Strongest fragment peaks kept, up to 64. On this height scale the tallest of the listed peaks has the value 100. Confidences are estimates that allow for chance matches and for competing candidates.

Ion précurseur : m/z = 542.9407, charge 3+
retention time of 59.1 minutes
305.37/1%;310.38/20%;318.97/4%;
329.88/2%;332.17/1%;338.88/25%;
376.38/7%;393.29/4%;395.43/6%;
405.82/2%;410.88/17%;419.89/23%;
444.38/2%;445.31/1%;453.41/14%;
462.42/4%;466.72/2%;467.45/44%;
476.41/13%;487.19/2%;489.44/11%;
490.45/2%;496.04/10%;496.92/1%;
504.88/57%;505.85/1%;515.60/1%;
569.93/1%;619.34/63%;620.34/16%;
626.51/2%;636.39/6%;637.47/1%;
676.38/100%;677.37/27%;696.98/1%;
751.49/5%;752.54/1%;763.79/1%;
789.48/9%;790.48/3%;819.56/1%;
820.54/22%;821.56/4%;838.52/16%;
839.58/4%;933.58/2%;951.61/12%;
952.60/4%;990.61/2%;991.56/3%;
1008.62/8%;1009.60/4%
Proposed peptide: (itraq8)-ALM(ox)DSLGPEW(diox)R
Probability correct: 85%
Modifications: an iTRAQ 8-plex tag on the N-terminus, oxidation on M3 and dioxidation on W10
Chemical formula: C63[13C]7H111N18[15N]O23S
Calculated monoisotopic mass: 1625.8026 Da
Bond coverage: 8 of 10
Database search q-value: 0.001
Order taken from the database: P8-E9, W10-R11
Peak labels:
305.37/1% <?>;310.38/20% <y4^2+>;318.97/4% <?>;
329.88/2% <?>;332.17/1% <?>;338.88/25% <y5^2+>;
376.38/7% <b1>;393.29/4% <y2>;395.43/6% <y6^2+>;
405.82/2% <?>;410.88/17% <b5-18^2+>;419.89/23% <b5^2+>;
444.38/2% <?>;445.31/1% <?>;453.41/14% <?>;
462.42/4% <?>;466.72/2% <?>;467.45/44% <b6-18^2+>;
476.41/13% <b6^2+>;487.19/2% <?>;489.44/11% <b2>;
490.45/2% <b2 iso1>;496.04/10% <b7-18^2+ or y8^2+>;496.92/1% <?>;
504.88/57% <b7^2+>;505.85/1% <?>;515.60/1% <?>;
569.93/1% <?>;619.34/63% <y4>;620.34/16% <y4 iso1>;
626.51/2% <?>;636.39/6% <b3>;637.47/1% <b3 iso1>;
676.38/100% <y5>;677.37/27% <y5 iso1>;696.98/1% <?>;
751.49/5% <b4>;752.54/1% <b4 iso1>;763.79/1% <?>;
789.48/9% <y6>;790.48/3% <y6 iso1>;819.56/1% <?>;
820.54/22% <b5-18>;821.56/4% <b5-18 iso1>;838.52/16% <b5>;
839.58/4% <b5 iso1>;933.58/2% <b6-18>;951.61/12% <b6>;
952.60/4% <b6 iso1>;990.61/2% <b7-18>;991.56/3% <y8>;
1008.62/8% <b7>;1009.60/4% <b7 iso1>

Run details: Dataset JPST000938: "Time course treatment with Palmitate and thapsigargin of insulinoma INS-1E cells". The sample material stems from Rattus rattus. Recorded for this sample: material: INS-1E insulinoma cells; strain: INS-1E. The protease here was trypsin. Acquisition: CID on LTQ Orbitrap Velos. Expect fragment mass errors of up to 0.5 m/z.